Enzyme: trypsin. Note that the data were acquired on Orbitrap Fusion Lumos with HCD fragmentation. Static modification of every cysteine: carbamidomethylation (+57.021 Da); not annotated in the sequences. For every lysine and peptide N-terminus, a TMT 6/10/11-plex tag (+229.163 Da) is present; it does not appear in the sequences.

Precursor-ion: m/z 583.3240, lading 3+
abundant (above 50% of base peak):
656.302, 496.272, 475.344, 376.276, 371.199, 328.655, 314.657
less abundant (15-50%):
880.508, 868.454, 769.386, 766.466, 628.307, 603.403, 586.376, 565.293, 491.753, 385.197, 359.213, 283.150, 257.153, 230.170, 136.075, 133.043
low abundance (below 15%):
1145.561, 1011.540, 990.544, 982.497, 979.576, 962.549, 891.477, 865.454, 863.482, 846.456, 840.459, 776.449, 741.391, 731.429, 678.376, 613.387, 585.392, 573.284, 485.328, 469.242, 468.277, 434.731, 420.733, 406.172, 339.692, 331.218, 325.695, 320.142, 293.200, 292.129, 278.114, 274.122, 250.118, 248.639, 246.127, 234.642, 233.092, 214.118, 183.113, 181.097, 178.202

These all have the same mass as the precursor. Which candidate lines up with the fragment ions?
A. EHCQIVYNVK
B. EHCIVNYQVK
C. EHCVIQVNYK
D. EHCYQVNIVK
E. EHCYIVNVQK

Answer: B

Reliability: high
Peaks accounted for: 133.043 = immonium C(cam); 136.075 = immonium Y; 214.118 = VN internal; 230.170 = intact tag; 246.127 = CI-CO internal; 248.639 = b2++; 250.118 = NY-CO internal; 274.122 = CI internal; 278.114 = NY internal; 292.129 = YQ internal; 328.655 = b3++; 331.218 = a1; 359.213 = b1; 376.276 = y1; 385.197 = b4++; 406.172 = NYQ internal; 434.731 = b5++; 468.277 = a2; 475.344 = y2; 491.753 = b6++; 496.272 = b2; 573.284 = b7++; 585.392 = y3-H2O; 586.376 = y3-NH3; 603.403 = y3; 628.307 = a3; 656.302 = b3; 741.391 = a4; 766.466 = y4; 769.386 = b4; 840.459 = a5; 863.482 = y5-NH3; 868.454 = b5; 880.508 = y5; 962.549 = y6-NH3; 979.576 = y6; 982.497 = b6; 1145.561 = b7